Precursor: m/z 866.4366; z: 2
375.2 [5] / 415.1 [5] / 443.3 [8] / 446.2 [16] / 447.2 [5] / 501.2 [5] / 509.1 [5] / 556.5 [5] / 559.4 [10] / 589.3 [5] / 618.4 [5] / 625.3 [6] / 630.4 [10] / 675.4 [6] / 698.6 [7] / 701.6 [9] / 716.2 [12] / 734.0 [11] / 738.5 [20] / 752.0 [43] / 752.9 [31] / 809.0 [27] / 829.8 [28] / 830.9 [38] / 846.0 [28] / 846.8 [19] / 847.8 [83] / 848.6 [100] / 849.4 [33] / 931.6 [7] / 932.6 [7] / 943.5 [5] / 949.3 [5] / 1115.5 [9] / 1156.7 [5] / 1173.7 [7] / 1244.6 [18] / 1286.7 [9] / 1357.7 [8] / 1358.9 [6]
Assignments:
y15(2+)	830.9
y11	1244.6
y4	446.2
y6	630.4
y5	559.4
y7	701.6
b12	1286.7
y10	1115.5
y12 or b13	1357.7
b11	1173.7
y9	943.5
a6	589.3
y4 13C	447.2
b11-17	1156.7
Assignment: AVGFIED[Carbamidomethyl]NQAAIAEAR - 70%
Measured neutral mass: 1730.859 Da

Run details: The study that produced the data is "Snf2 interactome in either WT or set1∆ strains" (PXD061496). The sample comes from Saccharomyces cerevisiae. The study asks whether the histone H3K4 methyltransferase complex SET1C/COMPASS interacts with and methylates the SWI/SNF remodeler subunit Snf2 in vivo. GFP-tagged Snf2 was affinity-purified with GFP nanobodies from wild-type and set1 deletion yeast strains (three biological replicates each, plus untagged controls), and co-purifying proteins and modifications were identified by LC-MS/MS. Experimental condition: material: Snf2-GFP affinity purification; extract: GFP nanobody pull-down, in-gel trypsin digest. Protein digestion was performed with trypsin. For these measurements the instrument was Orbitrap Fusion. Expect fragment mass errors of up to 0.5 m/z.